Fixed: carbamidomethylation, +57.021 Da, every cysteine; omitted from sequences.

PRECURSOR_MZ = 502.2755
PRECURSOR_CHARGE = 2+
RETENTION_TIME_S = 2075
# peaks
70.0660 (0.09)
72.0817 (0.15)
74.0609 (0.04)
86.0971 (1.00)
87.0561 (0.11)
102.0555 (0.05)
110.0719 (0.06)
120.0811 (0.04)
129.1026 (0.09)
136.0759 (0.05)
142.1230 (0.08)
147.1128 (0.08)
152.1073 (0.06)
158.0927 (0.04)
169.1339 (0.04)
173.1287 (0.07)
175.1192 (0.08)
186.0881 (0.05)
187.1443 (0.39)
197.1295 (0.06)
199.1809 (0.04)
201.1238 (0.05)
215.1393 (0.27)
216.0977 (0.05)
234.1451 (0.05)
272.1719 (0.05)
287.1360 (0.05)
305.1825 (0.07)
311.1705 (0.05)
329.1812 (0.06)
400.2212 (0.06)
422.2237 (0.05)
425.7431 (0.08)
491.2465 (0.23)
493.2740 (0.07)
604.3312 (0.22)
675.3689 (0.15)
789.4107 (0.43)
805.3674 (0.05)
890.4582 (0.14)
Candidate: LTNALGEASK, 0.99
Modifications: none
Calculated monoisotopic mass: 1002.5346 Da
Mass error: +1.9 ppm
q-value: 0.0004
Source protein: Ketn-1 (WBGene00115220, A0A2A6C1B7)
Species: Pristionchus pacificus
Precursor neutral mass: 1002.536 Da
Order not fixed by the main ion series: G6-E7
Assignments: 147.1128 -> y_1, 234.1451 -> y_2, 305.1825 -> y_3, 491.2465 -> y_5, 604.3312 -> y_6, 675.3689 -> y_7, 789.4107 -> y_8, 890.4582 -> y_9, 215.1393 -> b_2, 329.1812 -> b_3, 400.2212 -> b_4, 129.1026 -> y_1-18, 197.1295 -> b_2-18, 311.1705 -> b_3-18, 187.1443 -> a_2, 493.2740 -> parent-18^2, 158.0927 -> internal NA-28, 186.0881 -> internal NA, 216.0977 -> internal TN, 287.1360 -> internal TNA, 74.0609 -> immonium T, 86.0971 -> immonium L/I, 87.0561 -> immonium N, 102.0555 -> immonium E

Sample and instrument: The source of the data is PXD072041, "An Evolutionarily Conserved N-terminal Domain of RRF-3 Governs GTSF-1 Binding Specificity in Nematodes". Organisms in this study: Caenorhabditis briggsae and Pristionchus pacificus. The sample: material: whole animals (gravid adults); genotype: wild type; treatment: IgG control (rabbit IgG); time: adult; extract: immunoprecipitation. The proteins underwent trypsin digestion. How were the spectra acquired? On Q Exactive Plus, using HCD.